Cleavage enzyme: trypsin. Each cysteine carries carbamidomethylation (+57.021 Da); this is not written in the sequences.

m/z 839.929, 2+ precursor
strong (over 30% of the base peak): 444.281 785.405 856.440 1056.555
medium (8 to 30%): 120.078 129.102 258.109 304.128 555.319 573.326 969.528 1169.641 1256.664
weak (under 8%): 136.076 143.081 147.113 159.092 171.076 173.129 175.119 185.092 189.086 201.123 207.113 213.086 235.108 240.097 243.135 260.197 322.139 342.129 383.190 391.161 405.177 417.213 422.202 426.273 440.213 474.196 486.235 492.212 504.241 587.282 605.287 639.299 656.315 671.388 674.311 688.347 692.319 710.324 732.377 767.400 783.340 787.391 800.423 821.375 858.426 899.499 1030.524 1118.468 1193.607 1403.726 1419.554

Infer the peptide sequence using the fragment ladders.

Neutral mass 1677.843 Da (precursor m/z 839.929, 2+).

y-ion ladder, read starting at the C-terminus, from H2O plus a proton (19.018):
y1 147.113: +128.095 = K
y2 260.197: +113.084 = L/I
y4 444.281: +184.084 = a gap (could be P + S, in either order)
y5 573.326: +129.045 = E
y6 688.347: +115.021 = D
y7 785.405: +97.058 = P
y8 856.440: +71.035 = A
y9 969.528: +113.088 = L/I
y10 1056.555: +87.027 = S
y11 1169.641: +113.086 = L/I
y12 1256.664: +87.023 = S
y13 1403.726: +147.062 = F
From: last y ion; to: whole peptide (MH+); difference: 275.12 = a gap (could be F + Q, or K + M(+15.99), in either order)

The b ladder begins at 1.007 (a proton) and is read from the N-terminus:
b2 189.086: +188.079 = a gap (could be G + M, or S + T, in either order)
b ion 710.324: +521.238 = an open gap

From b 189.086, y 1403.726 and the neutral mass: 87.05 = S

What the steps support is <188.079>SFSLSLAPDE<184.084>LK; they leave the rest open. Any L could be I.

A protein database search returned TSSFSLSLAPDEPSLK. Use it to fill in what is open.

TS accounts for the 188.079 gap (calc. 188.080).
PS accounts for the 184.084 gap (calc. 184.085).
Its calculated mass is 1677.846 Da, and the precursor gives 1677.843.

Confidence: very strong, 99%
Assignments: imm. F 120.078, y(1)-H2O 129.102, y(1) 147.113, b(2)-H2O 171.076, int. SL-CO 173.129, int. PS 185.092, b(2) 189.086, int. SL 201.123, int. SF-CO 207.113, int. PD 213.086, int. SF 235.108, b(3)-H2O 258.109, y(2) 260.197, int. SSF-H2O 304.128, int. SSF 322.139, int. PDE 342.129, b(4)-H2O 405.177, y(4)-H2O 426.273, y(4) 444.281, b(5)-H2O 492.212, y(5)-H2O 555.319, y(5) 573.326, b(6)-H2O 605.287, int. PDEPSL 639.299, y(6) 688.347, b(7)-H2O 692.319, b(7) 710.324, y(7)-H2O 767.400, y(7) 785.405, y(8) 856.440, y(9) 969.528, y(10) 1056.555, y(11) 1169.641, y(12) 1256.664, y(13) 1403.726